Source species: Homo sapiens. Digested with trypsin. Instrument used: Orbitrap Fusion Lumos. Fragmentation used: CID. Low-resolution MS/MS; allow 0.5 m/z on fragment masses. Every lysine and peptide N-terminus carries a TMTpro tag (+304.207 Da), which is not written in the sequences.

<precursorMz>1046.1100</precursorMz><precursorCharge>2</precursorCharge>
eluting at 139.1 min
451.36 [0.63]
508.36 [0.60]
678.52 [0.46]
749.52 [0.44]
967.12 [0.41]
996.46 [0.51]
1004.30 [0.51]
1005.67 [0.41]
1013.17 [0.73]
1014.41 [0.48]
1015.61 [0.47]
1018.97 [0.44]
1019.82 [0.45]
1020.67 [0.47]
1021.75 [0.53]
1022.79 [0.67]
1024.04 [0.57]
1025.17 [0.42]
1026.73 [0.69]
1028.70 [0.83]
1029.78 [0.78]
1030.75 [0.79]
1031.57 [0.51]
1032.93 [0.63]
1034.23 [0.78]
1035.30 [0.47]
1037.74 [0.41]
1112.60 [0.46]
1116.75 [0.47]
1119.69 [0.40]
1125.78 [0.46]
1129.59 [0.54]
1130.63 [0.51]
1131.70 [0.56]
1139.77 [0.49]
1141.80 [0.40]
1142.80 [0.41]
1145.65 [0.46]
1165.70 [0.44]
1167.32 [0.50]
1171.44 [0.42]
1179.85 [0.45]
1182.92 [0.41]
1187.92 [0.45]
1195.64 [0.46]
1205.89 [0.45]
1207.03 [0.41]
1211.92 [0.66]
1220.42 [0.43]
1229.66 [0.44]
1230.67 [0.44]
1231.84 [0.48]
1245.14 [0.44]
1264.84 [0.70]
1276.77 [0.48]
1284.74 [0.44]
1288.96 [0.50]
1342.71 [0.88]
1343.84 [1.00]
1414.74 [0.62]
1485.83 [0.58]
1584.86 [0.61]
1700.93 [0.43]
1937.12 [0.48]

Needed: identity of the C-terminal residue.
K, lysine.

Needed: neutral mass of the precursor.
By the relation M = (m/z − 1.00728) × 2, M is 2090.205 Da.

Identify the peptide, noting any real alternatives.
SPVEVAQDVLAAVGK
Confidence: 0.90

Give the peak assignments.
451.36 -> y1 | 508.36 -> y2 | 678.52 -> y4 | 749.52 -> y5 | 1229.66 -> b9 | 1342.71 -> b10

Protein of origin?
Dehydrogenase/reductase SDR family member 7B (DHRS7B, Q6IAN0), residues 268 to 282.

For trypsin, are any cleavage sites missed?
None were missed.

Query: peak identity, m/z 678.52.
m/z 678.52 represents y4, namely the last 4 residues (AVGK), charge 1+.